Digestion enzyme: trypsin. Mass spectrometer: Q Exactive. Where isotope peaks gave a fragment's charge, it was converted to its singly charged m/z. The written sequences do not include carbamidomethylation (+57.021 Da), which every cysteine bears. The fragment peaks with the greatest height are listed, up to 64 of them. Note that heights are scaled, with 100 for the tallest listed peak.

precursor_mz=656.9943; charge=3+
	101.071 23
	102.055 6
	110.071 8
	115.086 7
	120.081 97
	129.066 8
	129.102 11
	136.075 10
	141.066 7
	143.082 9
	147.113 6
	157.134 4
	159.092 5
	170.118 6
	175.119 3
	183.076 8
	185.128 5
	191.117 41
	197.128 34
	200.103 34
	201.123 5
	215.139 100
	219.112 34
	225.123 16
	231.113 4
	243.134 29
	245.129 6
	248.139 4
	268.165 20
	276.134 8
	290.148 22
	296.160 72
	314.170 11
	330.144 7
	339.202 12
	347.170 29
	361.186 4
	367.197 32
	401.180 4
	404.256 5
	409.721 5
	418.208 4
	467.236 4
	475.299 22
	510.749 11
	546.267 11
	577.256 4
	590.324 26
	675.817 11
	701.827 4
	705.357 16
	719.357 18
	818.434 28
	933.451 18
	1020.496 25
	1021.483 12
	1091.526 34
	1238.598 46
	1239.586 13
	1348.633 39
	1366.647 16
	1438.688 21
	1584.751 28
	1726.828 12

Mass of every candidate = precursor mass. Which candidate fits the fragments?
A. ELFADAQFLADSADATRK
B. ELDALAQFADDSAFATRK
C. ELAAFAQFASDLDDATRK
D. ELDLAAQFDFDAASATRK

Answer: C

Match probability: 0.99
Labelled peaks: imm. Q = 101.071, a1 = 102.055, internal-AA-CO = 115.086, imm. F = 120.081, y1-H2O = 129.102, internal-AA = 143.082, y1 = 147.113, internal-LA-CO = 157.134, internal-LA = 185.128, internal-AF-CO = 191.117, internal-AQ = 200.103, a2 = 215.139, internal-AF = 219.112, b2-H2O = 225.123, b2 = 243.134, internal-QF-CO = 248.139, internal-QF = 276.134, internal-AAF = 290.148, b3-H2O = 296.160, b3 = 314.170, internal-FAQ = 347.170, internal-AAFA = 361.186, b4-H2O = 367.197, y3 = 404.256, y7 2+ = 409.721, internal-AFAQ = 418.208, y8 2+ = 467.236, y4 = 475.299, y9 2+ = 510.749, y10 2+ = 546.267, y5 = 590.324, y6 = 705.357, y13 2+ = 719.357, y7 = 818.434, y8 = 933.451, y9 = 1020.496, y10 = 1091.526, y11 = 1238.598, y12-H2O = 1348.633, y12 = 1366.647, y14 = 1584.751, y16 = 1726.828